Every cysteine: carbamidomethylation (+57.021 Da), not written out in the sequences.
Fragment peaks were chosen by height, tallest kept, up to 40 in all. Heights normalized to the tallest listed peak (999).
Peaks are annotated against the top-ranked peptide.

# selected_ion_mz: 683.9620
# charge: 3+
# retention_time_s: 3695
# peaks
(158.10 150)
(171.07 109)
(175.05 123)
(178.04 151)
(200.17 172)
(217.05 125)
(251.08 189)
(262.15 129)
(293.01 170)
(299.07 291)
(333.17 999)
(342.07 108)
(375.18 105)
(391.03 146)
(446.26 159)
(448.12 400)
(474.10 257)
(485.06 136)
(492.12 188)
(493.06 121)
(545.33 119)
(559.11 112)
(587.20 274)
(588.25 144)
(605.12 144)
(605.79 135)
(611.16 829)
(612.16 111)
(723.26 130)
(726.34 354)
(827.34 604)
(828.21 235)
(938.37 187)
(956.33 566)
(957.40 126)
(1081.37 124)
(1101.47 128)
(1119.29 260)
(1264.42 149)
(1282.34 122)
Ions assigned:
y1: 175.05
y3: 333.17
y4: 448.12
y5: 611.16
y6: 726.34
y7: 827.34
y8: 956.33
y9: 1119.29
y10: 1282.34
y11 2+: 723.26
b4: 492.12
b5: 605.12
b15 2+: 938.37
y10-H2O: 1264.42
b4-H2O: 474.10
b5-H2O: 587.20
y7 isotope: 828.21
y8 isotope: 957.40
Leading candidate: ETFNLYYYETDYDTGR
Conf.: almost certain, 99%
Alternative assignments: none in contention
Modifications: none
Elemental formula: C93H124N20O33
Calculated monoisotopic mass: 2048.8640 Da
Precursor mass error: +0.1 ppm
Share of listed intensity explained: 65%
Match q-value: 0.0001
Observed mass: 2048.864 Da

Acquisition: Digestion: trypsin. Method used for fragmentation: HCD. Fragment masses are of low resolution, good to about 0.5 m/z.